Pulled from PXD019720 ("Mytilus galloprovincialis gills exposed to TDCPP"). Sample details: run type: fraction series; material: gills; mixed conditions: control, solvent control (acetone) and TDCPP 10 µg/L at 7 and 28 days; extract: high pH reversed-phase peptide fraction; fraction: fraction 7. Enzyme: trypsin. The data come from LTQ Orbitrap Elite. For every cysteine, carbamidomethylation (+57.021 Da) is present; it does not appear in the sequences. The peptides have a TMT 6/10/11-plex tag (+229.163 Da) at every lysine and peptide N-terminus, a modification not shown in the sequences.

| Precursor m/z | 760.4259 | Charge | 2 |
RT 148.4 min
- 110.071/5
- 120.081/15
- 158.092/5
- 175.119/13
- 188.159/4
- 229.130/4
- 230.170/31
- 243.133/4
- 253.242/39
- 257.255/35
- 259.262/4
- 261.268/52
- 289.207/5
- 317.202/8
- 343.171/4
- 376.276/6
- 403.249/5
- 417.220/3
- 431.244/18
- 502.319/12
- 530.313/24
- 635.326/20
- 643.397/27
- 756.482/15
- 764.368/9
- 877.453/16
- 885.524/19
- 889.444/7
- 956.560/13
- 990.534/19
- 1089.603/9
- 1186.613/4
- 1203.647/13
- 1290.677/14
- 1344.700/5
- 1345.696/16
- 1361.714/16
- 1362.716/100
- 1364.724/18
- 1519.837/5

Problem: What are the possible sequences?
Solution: SNVILEAFGNAR
Probability: 0.99

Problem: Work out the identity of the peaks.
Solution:
y1	175.119
y4	417.220
y6	635.326
y7	764.368
y8	877.453
y9	990.534
y10	1089.603
y11	1203.647
b1	317.202
b2	431.244
b3	530.313
b4	643.397
b5	756.482
b6	885.524
b7	956.560
y1-NH3	158.092
y2-NH3	229.130
y3-NH3	343.171
y11-NH3	1186.613
a1	289.207
a2	403.249
a3	502.319
p	1519.837
int. LE	243.133
immonium F	120.081
intact tag	230.170

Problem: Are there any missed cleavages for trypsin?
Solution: Count: 0.

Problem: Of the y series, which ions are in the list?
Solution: y1, y4, y6, y7, y8, y9, y10 and y11.

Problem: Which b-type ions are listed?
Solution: b1, b2, b3, b4, b5, b6 and b7.